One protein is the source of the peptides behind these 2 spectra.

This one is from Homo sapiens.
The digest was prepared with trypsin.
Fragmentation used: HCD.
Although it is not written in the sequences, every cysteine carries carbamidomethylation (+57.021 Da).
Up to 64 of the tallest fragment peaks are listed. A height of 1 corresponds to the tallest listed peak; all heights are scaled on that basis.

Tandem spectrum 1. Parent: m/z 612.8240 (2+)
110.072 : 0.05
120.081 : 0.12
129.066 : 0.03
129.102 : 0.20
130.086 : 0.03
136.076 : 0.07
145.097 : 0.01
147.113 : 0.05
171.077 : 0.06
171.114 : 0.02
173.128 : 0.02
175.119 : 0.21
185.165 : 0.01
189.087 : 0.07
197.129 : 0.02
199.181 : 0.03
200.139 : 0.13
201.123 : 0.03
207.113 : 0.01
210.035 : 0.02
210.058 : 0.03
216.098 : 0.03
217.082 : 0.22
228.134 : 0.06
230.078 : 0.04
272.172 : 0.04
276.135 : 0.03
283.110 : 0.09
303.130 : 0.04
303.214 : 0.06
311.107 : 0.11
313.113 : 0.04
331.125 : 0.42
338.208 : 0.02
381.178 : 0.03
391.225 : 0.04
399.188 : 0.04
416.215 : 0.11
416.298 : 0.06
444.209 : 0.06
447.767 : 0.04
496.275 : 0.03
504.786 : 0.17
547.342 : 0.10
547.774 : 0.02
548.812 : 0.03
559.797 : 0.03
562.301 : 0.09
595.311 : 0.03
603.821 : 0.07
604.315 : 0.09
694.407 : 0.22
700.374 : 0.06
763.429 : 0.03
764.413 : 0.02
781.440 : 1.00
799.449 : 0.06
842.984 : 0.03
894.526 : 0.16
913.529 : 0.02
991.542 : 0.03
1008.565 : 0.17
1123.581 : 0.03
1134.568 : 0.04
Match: TDNISFMLKR (confidence 99%)
Assignments:
120.081 → immonium F
173.128 → internal IS-CO
175.119 → y1
189.087 → a2
200.139 → internal NI-CO
201.123 → internal IS
217.082 → b2
228.134 → internal NI
230.078 → internal DN
303.130 → a3
303.214 → y2
313.113 → b3-H2O
331.125 → b3
391.225 → y6++
416.215 → a4
416.298 → y3
444.209 → b4
447.767 → y7++
496.275 → y8-NH3++
504.786 → y8++
547.342 → y4
562.301 → y9++
603.821 → precursor-H2O++
604.315 → precursor-NH3++
694.407 → y5
763.429 → y6-H2O
764.413 → y6-NH3
781.440 → y6
894.526 → y7
991.542 → y8-NH3
1008.565 → y8

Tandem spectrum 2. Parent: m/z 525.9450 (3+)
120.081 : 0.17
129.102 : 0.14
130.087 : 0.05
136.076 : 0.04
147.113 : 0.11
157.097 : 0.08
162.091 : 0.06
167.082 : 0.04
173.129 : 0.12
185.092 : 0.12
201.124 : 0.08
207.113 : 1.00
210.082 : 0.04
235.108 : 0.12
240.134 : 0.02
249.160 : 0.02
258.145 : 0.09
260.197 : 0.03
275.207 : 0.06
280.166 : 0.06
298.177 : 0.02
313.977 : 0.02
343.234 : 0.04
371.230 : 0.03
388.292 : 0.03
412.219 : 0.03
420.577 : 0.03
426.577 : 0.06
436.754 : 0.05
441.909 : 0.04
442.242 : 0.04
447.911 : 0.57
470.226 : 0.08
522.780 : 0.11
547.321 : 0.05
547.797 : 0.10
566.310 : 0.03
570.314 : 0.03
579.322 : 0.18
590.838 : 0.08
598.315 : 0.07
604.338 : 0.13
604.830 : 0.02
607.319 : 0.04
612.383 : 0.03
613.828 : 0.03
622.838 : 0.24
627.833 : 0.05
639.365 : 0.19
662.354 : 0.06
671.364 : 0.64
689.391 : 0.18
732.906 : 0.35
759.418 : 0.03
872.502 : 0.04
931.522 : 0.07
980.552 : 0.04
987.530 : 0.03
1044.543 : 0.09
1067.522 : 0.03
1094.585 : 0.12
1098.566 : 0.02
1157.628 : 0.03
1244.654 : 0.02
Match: SFPSLGDLM(ox)SHLKK (confidence 99%)
Assignments:
120.081 → immonium F
129.102 → y1-H2O
130.087 → y1-NH3
147.113 → y1
157.097 → internal PS-CO
167.082 → internal PS-H2O
173.129 → internal SL-CO
185.092 → internal PS
201.124 → internal SL
207.113 → a2
235.108 → b2
240.134 → internal SLG-H2O
258.145 → internal SLG
275.207 → y2
280.166 → internal PSL-H2O
298.177 → internal PSL
388.292 → y3
436.754 → y7++
447.911 → y12+++
470.226 → internal PSLGD
522.780 → y9++
547.321 → y10-CH4SO++
570.314 → y10-H2O++
579.322 → y10++
590.838 → y11-CH4SO++
612.383 → y5
613.828 → y11-H2O++
622.838 → y11++
639.365 → y12-CH4SO++
662.354 → y12-H2O++
671.364 → y12++
759.418 → y6
872.502 → y7
980.552 → y9-CH4SO
987.530 → y8
1044.543 → y9
1157.628 → y10

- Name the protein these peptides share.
  Tyrosine-protein kinase JAK1 (JAK1, P23458).

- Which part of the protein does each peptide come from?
  SFPSLGDLMSHLKK (515-528), TDNISFMLKR (533-542).

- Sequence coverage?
  A total of 24 of 1154 residues (2%).